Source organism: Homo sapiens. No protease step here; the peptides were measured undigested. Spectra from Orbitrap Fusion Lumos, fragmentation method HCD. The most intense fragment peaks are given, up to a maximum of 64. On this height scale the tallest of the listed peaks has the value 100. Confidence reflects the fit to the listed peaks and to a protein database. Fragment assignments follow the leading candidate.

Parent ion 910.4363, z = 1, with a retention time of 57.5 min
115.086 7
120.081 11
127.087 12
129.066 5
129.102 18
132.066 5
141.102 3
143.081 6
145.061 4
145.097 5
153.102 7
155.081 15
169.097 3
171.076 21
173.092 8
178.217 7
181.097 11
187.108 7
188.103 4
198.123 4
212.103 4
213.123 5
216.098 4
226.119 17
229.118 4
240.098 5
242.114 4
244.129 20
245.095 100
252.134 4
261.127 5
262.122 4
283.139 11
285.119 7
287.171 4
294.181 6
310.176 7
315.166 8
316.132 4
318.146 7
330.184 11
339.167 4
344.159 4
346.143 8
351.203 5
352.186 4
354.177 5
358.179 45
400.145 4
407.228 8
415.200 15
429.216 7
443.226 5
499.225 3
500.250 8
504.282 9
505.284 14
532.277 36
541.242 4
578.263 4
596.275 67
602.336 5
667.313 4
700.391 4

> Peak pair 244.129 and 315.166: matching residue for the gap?
Gap 71.037: alanine (A), residue mass 71.037.

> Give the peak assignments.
{"596.275": "y5", "532.277": "y5-CH4SO", "244.129": "b3", "315.166": "b4", "173.092": "b2", "145.097": "a2", "667.313": "y6", "541.242": "b6-H2O", "287.171": "a4", "352.186": "y3", "499.225": "y4"}

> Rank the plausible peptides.
TAAAPM[Oxidation]IGY
Conf.: confident
Alternatives: none close